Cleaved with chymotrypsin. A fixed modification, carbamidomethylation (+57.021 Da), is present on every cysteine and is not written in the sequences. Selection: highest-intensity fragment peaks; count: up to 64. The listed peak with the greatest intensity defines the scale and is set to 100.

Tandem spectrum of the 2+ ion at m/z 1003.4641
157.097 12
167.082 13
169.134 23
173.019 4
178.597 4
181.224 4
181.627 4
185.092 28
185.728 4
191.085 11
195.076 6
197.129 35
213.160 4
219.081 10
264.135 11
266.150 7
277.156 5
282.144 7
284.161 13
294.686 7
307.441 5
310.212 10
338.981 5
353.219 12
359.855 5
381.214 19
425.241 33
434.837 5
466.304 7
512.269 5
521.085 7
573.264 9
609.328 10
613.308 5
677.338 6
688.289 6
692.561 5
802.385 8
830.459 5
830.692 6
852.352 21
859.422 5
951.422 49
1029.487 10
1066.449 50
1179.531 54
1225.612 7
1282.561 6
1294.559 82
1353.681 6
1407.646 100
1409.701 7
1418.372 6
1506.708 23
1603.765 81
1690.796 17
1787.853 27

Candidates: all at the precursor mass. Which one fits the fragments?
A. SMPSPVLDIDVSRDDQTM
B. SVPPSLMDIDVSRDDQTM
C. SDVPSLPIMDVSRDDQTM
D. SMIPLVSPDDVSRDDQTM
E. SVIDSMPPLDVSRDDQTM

The answer is SMPSPVLDIDVSRDDQTM, option A.

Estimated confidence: confident
Peak annotations:
y7: 852.352
y8: 951.422
y9: 1066.449
y10: 1179.531
y11: 1294.559
y12: 1407.646
y13: 1506.708
y14: 1603.765
y14++: 802.385
y15: 1690.796
y16: 1787.853
b2: 219.081
a2: 191.085
int PS-CO: 157.097
int PS-H2O: 167.082
int PV-CO: 169.134
int PS: 185.092
int PV: 197.129
int VL: 213.160
int PSP-H2O: 264.135
int SPV-H2O: 266.150
int PSP: 282.144
int SPV: 284.161
int PVL: 310.212
int PSPV: 381.214
int PVLD: 425.241
int PSPVLD: 609.328